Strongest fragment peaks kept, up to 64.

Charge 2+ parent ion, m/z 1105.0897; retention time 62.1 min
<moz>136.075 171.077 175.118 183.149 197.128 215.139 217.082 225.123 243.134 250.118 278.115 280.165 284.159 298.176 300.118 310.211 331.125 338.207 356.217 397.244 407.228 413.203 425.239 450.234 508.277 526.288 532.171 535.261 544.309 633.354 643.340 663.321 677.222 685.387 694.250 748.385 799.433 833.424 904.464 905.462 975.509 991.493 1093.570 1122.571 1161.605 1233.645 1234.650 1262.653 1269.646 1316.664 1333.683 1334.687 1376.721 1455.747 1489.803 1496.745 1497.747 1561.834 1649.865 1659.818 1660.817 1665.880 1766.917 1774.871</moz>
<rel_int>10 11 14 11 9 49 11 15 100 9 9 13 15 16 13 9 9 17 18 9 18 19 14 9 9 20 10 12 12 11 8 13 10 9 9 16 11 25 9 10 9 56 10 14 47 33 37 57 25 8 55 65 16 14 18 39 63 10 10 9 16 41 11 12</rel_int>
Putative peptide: ELISTPISVFFNIDKTNIAS
Probability: 99%
Bond coverage: 10 of 19
Measured neutral mass: 2208.165 Da
Residues whose order the peaks leave open: E1-L2, P6-I7, S8-V9, N12-I13, K15-S20
Fragment annotation: 215.139 [a2]; 225.123 [b2-H2O]; 243.134 [b2]; 280.165 [internal-PIS-H2O]; 298.176 [internal-PIS]; 338.207 [b3-H2O]; 356.217 [b3]; 397.244 [internal-PISV]; 425.239 [b4-H2O]; 526.288 [b5-H2O]; 544.309 [internal-PISVF]; 633.354 [y6]; 748.385 [y7]; 975.509 [y9]; 1122.571 [y10]; 1269.646 [y11]; 1455.747 [y13]; 1665.880 [y15]; 1766.917 [y16]

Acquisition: Species: Prevotella intermedia ATCC 25611 = DSM 20706. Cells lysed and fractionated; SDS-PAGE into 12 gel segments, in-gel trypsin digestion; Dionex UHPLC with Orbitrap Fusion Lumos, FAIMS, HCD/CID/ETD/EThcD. Proteolytic enzyme: trypsin. Which instrument? Orbitrap Fusion Lumos.